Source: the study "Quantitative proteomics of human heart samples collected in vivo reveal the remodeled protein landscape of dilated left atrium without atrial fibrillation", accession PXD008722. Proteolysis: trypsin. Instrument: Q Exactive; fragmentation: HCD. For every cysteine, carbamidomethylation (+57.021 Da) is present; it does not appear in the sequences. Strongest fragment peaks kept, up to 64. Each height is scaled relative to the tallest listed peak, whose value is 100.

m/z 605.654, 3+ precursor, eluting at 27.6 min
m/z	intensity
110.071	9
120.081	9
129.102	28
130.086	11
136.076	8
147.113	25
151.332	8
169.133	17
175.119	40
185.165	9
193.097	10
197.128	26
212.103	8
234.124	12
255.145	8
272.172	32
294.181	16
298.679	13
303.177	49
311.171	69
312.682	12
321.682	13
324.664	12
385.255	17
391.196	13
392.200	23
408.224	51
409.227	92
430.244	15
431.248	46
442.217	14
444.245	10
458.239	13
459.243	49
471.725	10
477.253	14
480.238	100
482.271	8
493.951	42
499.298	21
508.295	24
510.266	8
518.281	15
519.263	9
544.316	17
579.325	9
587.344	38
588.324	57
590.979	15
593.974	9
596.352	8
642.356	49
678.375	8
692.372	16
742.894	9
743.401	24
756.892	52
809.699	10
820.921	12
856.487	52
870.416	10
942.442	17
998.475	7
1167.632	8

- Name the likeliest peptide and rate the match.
  GYDRRPVDITPLEQR (0.99)

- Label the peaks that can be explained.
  [(136.076, "imm Y"), (175.119, "y1"), (193.097, "a2"), (303.177, "y2"), (321.682, "y5++"), (324.664, "b5++"), (471.725, "b8-NH3++"), (477.253, "y8-H2O++"), (480.238, "b8++"), (493.951, "y12+++"), (642.356, "y5"), (692.372, "b12++"), (743.401, "y6"), (756.892, "b13++"), (820.921, "b14++"), (856.487, "y7"), (942.442, "b8-NH3"), (1167.632, "y10")]